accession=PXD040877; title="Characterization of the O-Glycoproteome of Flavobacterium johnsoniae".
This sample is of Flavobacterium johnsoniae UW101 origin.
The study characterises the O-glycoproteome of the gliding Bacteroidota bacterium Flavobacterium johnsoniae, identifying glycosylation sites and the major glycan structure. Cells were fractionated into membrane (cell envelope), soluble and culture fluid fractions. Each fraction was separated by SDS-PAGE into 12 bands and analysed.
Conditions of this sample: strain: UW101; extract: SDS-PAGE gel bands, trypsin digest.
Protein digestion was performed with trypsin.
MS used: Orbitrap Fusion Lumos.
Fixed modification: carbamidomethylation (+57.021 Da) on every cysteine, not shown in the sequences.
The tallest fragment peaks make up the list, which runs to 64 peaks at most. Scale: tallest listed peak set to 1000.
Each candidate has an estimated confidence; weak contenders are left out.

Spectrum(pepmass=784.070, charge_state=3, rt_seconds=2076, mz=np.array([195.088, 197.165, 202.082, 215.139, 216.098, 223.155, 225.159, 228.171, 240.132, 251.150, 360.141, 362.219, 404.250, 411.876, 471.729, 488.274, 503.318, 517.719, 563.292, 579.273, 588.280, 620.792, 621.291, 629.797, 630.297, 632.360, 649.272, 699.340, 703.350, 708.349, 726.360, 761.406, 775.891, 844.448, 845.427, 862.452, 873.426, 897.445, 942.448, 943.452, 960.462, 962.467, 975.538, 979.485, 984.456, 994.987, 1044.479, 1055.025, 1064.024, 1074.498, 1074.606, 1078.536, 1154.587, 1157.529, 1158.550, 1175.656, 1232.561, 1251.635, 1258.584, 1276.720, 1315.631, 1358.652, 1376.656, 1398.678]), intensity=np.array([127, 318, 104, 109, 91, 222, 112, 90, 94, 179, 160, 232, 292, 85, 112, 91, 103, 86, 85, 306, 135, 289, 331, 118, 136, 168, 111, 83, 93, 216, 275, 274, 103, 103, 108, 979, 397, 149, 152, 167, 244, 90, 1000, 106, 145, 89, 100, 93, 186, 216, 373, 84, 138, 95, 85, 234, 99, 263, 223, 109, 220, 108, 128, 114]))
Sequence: (+26.02)-VVHGGSYFSNTTVITEEVKEK - 0.90
Calculated monoisotopic mass: 2349.1852 Da
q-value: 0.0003
Organism: Flavobacterium johnsoniae
Measured neutral mass: 2349.188 Da
Order not fixed by the main ion series: V1-V2, G4-S6, K19-K21
Peak labels:
975.538 y(8)
862.452 y(7)
873.426 b(8)
1074.606 y(9)
197.165 a(2)
579.273 b(11)-H2O 2+
404.250 y(3)
726.360 b(7)
761.406 y(6)
960.462 b(9)
1175.656 y(10)
362.219 b(3)
1258.584 b(12)-H2O
708.349 b(7)-H2O
1074.498 b(10)
632.360 y(5)
943.452 b(9)-H2O iso1
360.141 int(TEE)
942.448 b(9)-H2O
630.297 b(12)-NH3 2+
588.280 b(11) 2+
195.088 int(HG)
629.797 b(12)-H2O 2+
471.729 b(9)-H2O 2+
225.159 b(2)
1276.720 y(11)
215.139 int(IT)
1358.652 b(13)-NH3
845.427 y(7)-NH3
202.082 int(SN)
844.448 y(7)-H2O
503.318 y(4)
1157.529 b(11)-H2O
1055.025 y(19)-NH3 2+
216.098 int(NT)
488.274 y(8) 2+
228.171 int(VK)
994.987 y(18) 2+
563.292 b(6)